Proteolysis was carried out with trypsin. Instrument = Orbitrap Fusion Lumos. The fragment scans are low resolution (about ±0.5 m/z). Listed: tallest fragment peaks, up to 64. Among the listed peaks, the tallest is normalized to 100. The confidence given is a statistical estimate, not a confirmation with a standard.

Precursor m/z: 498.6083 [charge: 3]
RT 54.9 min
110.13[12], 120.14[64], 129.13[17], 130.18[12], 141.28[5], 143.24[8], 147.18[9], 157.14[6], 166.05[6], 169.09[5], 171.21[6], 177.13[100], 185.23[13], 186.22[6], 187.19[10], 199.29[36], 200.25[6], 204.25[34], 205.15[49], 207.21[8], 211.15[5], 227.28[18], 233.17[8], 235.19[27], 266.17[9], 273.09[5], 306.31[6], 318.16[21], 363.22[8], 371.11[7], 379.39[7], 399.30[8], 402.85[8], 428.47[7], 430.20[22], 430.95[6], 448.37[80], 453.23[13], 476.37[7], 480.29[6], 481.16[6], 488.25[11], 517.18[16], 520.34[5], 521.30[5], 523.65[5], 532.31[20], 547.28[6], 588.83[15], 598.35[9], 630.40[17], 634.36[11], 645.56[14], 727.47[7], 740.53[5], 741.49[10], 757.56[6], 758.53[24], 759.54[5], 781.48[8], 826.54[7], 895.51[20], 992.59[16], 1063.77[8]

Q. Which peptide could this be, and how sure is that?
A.
1. GFLIAPHQISPEGK - almost certain, 99%

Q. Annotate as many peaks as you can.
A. 177.13 is a2, 448.37 is y8(2+), 120.14 is immonium F, 205.15 is b2, 204.25 is y2, 758.53 is y7, 430.20 is y4, 318.16 is b3, 532.31 is y10(2+), 895.51 is y8, 129.13 is y1-18, 630.40 is y6, 992.59 is y9, 517.18 is y5, 588.83 is y11(2+), 645.56 is y12(2+), 110.13 is immonium H, 187.19 is y2-17 or b2-18, 147.18 is y1, 1063.77 is y10, 759.54 is y7 iso1, 740.53 is y7-18

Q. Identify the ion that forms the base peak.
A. Identity of m/z 177.13: a2 - the first 2 residues (GF), charge 1+, minus CO.

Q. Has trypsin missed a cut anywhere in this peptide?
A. Missed cleavages: none.

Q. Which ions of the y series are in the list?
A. y1, y2, y4, y5, y6, y7, y8, y9, y10, y11 and y12.

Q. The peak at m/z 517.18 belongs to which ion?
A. At m/z 517.18 the ion is y5, which denotes the last 5 residues (SPEGK), charge 1+.